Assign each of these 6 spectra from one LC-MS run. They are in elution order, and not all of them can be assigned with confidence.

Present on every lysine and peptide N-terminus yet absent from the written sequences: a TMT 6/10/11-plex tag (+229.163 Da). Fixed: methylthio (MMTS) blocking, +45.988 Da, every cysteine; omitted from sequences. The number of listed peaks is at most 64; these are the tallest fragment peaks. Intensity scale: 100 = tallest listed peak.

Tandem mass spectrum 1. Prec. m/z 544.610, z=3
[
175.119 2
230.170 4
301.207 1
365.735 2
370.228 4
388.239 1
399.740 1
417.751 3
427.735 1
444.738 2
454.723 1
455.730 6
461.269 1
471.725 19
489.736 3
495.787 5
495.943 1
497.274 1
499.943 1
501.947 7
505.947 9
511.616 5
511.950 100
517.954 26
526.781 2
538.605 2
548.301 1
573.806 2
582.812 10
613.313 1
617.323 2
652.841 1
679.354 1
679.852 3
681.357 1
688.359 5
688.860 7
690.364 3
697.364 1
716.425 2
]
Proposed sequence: ASCSSSTGGSKR
How sure: 90%
Modifications: only the fixed ones
Chemical formula: C58[13C]8H116N18[15N]2O23S2
Protein match: Glycogen [starch] synthase, muscle (Gys1, Q9Z1E4)
Stretches of unproven order: T7-K11
Labelled peaks:
mz,ion
230.170,intact tag
370.228,b(2)-H2O
417.751,y(6)++
538.605,parent-H2O+++
716.425,y(5)-NH3
175.119,y(1)
301.207,b(1)
548.301,y(9)++
388.239,b(2)
461.269,y(7)++

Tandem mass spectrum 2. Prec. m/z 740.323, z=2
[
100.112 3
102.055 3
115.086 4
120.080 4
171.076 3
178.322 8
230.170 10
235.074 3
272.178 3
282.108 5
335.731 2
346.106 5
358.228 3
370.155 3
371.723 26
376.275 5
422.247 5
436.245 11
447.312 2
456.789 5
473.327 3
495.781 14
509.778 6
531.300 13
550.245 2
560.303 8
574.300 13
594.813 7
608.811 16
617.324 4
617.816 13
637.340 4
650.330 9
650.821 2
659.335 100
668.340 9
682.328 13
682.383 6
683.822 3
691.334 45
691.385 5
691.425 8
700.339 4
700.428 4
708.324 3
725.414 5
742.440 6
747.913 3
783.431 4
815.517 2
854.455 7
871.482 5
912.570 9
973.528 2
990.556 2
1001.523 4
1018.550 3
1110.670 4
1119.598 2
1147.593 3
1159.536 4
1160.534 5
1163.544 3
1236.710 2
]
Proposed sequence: QRIDEFES(+79.97)M(+15.99)
How sure: 99%
Modifications: phosphorylation on S8 and oxidation on M9
Chemical formula: C56[13C]4H96N14[15N]O24PS
Stretches of unproven order: R2-D4, S8-M9
Labelled peaks:
mz,ion
691.334,parent-H3PO4++
371.723,b(4)++
608.811,b(8)-H3PO4++
574.300,b(7)++
436.245,b(5)++
230.170,intact tag
854.455,b(5)-NH3
742.440,b(4)
509.778,b(6)++
725.414,b(4)-NH3
871.482,b(5)
1001.523,b(6)-NH3
120.080,Imm-F
358.228,b(1)
1147.593,b(7)
1018.550,b(6)
235.074,y(2)-H3PO4
102.055,Imm-E
708.324,parent-CH4SO++
990.556,a(6)
1119.598,a(7)

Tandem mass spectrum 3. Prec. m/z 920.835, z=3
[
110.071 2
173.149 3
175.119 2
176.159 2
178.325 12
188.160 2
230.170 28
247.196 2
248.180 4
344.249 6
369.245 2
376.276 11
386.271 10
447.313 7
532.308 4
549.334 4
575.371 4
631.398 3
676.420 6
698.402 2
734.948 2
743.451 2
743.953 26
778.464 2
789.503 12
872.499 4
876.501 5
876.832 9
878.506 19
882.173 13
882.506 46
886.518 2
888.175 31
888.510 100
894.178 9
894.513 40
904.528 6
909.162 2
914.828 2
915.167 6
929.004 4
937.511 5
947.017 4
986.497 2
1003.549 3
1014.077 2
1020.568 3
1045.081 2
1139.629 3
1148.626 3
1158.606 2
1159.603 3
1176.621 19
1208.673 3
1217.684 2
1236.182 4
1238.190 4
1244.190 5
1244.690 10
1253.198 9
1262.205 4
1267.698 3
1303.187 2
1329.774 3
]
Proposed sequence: RYPSSISSS(+79.97)PQKDLTQAK
How sure: 98%
Modifications: phosphorylation on S9
Chemical formula: C109[13C]12H202N28[15N]3O39P
Stretches of unproven order: P3-S7, S8-S9, P10-Q11
Labelled peaks:
mz,ion
888.175,parent-H3PO4+++
230.170,intact tag
743.953,y(9)++
1176.621,b(9)-H3PO4
789.503,y(5)
376.276,y(1)
386.271,b(1)
447.313,y(2)
915.167,parent-NH3+++
676.420,y(4)
904.528,y(6)
937.511,b(13)-H3PO4++
532.308,b(2)-NH3
575.371,y(3)
549.334,b(2)
631.398,y(7)++
1020.568,b(7)
1003.549,b(7)-NH3
778.464,y(10)-H3PO4++
698.402,PQKD internal
886.518,y(6)-H2O
986.497,b(13)++
914.828,parent-H2O+++
734.948,y(9)-H2O++

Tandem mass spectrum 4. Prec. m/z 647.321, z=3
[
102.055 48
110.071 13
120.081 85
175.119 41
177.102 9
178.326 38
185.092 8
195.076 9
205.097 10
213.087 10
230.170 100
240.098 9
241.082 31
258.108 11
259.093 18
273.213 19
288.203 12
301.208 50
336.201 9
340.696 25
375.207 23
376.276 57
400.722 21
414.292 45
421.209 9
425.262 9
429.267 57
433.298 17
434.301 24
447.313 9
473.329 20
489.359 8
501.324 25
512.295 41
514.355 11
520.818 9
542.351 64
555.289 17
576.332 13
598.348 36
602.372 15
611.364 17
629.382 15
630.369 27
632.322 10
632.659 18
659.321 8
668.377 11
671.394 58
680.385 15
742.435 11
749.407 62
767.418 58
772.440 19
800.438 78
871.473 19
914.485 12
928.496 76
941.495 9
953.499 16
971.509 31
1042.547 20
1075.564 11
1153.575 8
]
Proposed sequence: AQIEEAGFSS(+79.97)VSHIR
How sure: 98%
Modifications: phosphorylation on S10
Chemical formula: C78[13C]4H132N22[15N]O29P
Protein match: Phosphodiesterase 4D interacting protein (myomegalin) (Pde4dip, G3X9L9)
Stretches of unproven order: S9-S10
Labelled peaks:
mz,ion
230.170,intact tag
120.081,Imm-F
800.438,b(5)
928.496,b(7)
542.351,b(3)
767.418,y(7)-H3PO4
671.394,b(4)
429.267,b(2)
301.208,b(1)
102.055,Imm-E
512.295,y(4)
175.119,y(1)
241.082,EE-H2O internal
971.509,y(9)-H3PO4
340.696,y(6)-H3PO4++
1042.547,y(10)-H3PO4
273.213,a(1)
871.473,b(6)
772.440,a(5)
259.093,EE internal
611.364,y(5)
680.385,y(6)-H3PO4
110.071,Imm-H
914.485,y(8)-H3PO4
288.203,y(2)
514.355,a(3)
1075.564,b(8)
258.108,EAG internal
205.097,GF internal
240.098,EAG-H2O internal
425.262,y(3)
177.102,GF-CO internal

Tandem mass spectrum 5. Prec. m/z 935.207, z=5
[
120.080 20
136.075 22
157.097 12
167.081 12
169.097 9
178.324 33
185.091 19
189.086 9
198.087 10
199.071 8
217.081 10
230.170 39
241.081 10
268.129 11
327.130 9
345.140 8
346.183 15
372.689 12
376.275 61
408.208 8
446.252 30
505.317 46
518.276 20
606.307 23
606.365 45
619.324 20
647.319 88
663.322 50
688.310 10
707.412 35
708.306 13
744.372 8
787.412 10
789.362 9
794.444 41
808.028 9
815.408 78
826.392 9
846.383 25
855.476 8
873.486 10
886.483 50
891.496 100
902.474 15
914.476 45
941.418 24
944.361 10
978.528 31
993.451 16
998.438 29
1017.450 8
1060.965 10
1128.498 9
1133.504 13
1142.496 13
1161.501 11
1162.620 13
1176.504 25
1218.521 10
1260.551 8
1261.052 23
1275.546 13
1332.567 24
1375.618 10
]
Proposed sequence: SSNEPAVFSEDDEERESYS(+79.97)PAM(+15.99)TSVSEQS(+79.97)LSPSTTEK
How sure: 10%
Also possible: SSNEPAVFS(+79.97)EDDEERESYS(+79.97)PAM(+15.99)TSVSEQSLSPSTTEK [10%]; SSNEPAVFSEDDEERESYS(+79.97)PAM(+15.99)TSVS(+79.97)EQSLSPSTTEK [5%]; SSNEPAVFSEDDEERESYS(+79.97)PAM(+15.99)TS(+79.97)VSEQSLSPSTTEK [5%]
Labelled peaks (first sequence):
mz,ion
891.496,y(6)
647.319,b(4)
815.408,b(6)
376.275,y(1)
886.483,a(7)
505.317,y(2)
606.365,y(3)
914.476,b(7)
794.444,y(5)
230.170,intact tag
707.412,y(4)
978.528,y(7)
446.252,y(6)++
136.075,Imm-Y
518.276,b(3)
120.080,Imm-F
619.324,a(4)
185.091,SP internal
1142.496,b(18)-NH3++
157.097,SP-CO internal
167.081,SP-H2O internal
217.081,SE internal
787.412,a(6)
1060.965,b(17)-NH3++
1375.618,b(11)-NH3
873.486,y(6)-H2O
327.130,SEQ-H2O internal
169.097,PA internal
189.086,TS internal
345.140,SEQ internal
744.372,b(5)
199.071,SE-H2O internal

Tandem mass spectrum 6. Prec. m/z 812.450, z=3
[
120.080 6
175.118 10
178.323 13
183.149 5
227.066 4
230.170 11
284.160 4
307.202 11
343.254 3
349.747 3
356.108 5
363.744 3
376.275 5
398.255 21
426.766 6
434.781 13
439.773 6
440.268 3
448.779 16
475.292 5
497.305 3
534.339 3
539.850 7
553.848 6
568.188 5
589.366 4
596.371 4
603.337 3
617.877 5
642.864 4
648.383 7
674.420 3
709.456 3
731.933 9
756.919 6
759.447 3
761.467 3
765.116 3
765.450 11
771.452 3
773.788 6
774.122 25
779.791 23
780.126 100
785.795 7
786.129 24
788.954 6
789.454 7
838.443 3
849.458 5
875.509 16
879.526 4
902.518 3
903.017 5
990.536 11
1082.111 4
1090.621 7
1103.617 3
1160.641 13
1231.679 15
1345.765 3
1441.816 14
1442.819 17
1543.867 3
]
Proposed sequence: INRLS(+79.97)TPIAGLDNINVFLR
How sure: 85%
Also possible: INRLST(+79.97)PIAGLDNINVFLR [15%]
Modifications: phosphorylation on S5
Chemical formula: C103[13C]4H181N29[15N]O32P
Protein match: LIM domain only 7 (Lmo7, A0AAQ4VMW3)
Stretches of unproven order: N2-R3, S5-T6, P7-I8, V16-L18
Labelled peaks (first sequence):
mz,ion
779.791,parent-H3PO4+++
398.255,b(5)-H3PO4++
1442.819,y(13) 13C
875.509,y(7)
448.779,b(6)-H3PO4++
1231.679,y(11)
1441.816,y(13)
1160.641,y(10)
230.170,intact tag
990.536,y(8)
307.202,b(3)++
175.118,y(1)
731.933,b(12)-H3PO4++
648.383,y(5)
789.454,b(13)-H3PO4++ 13C
553.848,b(8)-H3PO4++
788.954,b(13)-H3PO4++
120.080,Imm-F
903.017,b(15)-H3PO4++ 13C
617.877,b(10)-H3PO4++
589.366,b(9)-H3PO4++
596.371,b(3)-NH3
761.467,y(6)
343.254,b(1)
902.518,b(15)-H3PO4++
363.744,b(4)++
534.339,y(4)
497.305,b(7)-H3PO4++
440.268,b(2)-NH3
1103.617,y(9)
674.420,b(11)-H3PO4++
709.456,b(4)-NH3

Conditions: This sample is of Mus musculus origin. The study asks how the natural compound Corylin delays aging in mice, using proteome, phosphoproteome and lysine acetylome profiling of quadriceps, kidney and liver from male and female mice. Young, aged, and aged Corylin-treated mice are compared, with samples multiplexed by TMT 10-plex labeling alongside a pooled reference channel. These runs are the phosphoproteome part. Protease: trypsin. Acquisition instrument: Orbitrap Fusion Lumos.